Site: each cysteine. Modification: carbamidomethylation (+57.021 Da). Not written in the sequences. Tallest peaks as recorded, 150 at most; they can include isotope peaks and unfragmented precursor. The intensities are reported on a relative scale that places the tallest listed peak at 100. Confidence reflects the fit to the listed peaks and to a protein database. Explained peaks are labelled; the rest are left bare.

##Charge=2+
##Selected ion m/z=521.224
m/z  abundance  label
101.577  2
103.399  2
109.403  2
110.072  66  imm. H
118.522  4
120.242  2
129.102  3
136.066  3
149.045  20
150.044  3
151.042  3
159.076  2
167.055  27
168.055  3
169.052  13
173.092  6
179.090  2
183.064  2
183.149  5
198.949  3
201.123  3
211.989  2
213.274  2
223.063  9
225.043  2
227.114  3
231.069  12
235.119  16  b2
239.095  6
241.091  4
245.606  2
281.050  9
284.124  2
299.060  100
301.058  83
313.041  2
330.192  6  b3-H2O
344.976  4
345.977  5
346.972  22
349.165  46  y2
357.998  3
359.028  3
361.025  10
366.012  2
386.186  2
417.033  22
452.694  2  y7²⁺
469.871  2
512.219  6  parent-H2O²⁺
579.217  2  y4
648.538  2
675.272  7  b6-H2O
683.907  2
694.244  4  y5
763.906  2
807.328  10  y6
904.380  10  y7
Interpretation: HPIDDDCR(me)
Certainty: strong, 90%
PTMs: methylation on R8 | Elemental formula: C41H64N14O16S | Bond coverage: 5 of 7 | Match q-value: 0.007 | Source protein: BTB/POZ domain-containing protein 9 (Btbd9, Q8C726) | Protein positions: 312-319 | Species: Mus musculus | Measured neutral mass: 1040.433 Da | Residues the ladder does not order: C7-R8

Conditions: organism=Mus musculus. Protein digestion was performed with trypsin. Data were collected on Q Exactive HF. Peaks come from MaxQuant's processed lists, in which most multiply charged fragments are given as 1+.